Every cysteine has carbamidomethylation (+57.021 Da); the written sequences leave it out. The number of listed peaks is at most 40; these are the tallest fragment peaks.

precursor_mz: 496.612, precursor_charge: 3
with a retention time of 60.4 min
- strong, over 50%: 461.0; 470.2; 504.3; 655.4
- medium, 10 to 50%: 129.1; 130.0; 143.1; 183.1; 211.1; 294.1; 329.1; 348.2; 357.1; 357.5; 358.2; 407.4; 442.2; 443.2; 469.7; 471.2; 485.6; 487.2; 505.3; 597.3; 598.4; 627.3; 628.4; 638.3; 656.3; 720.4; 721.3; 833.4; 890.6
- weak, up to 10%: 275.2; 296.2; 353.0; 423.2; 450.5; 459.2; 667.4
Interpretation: REALQGITDPLFK [99%]
Calculated mass: 1486.8144 Da
Bonds covered: 8 of 12
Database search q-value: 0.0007
Residues whose order the peaks leave open: R1-A3, T8-D9, F12-K13
Peaks accounted for:
y2 +FK	294.1
y3 +L	407.4
y4 +P	504.3
y6 +TD	720.4
y7 +I	833.4
y8 +G	890.6
b3 +REA	357.1
b4 +L	470.2
b6 +QG	655.4
b6-NH3	638.3
a3	329.1
a4	442.2
a1 or y1-H2O	129.1
b4 M+1	471.2
y4 M+1	505.3
b6 M+1	656.3

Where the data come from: The protein sample was treated with trypsin for digestion. Which fragmentation method? HCD. Fragments were measured at unit resolution, so match them within 0.5 m/z.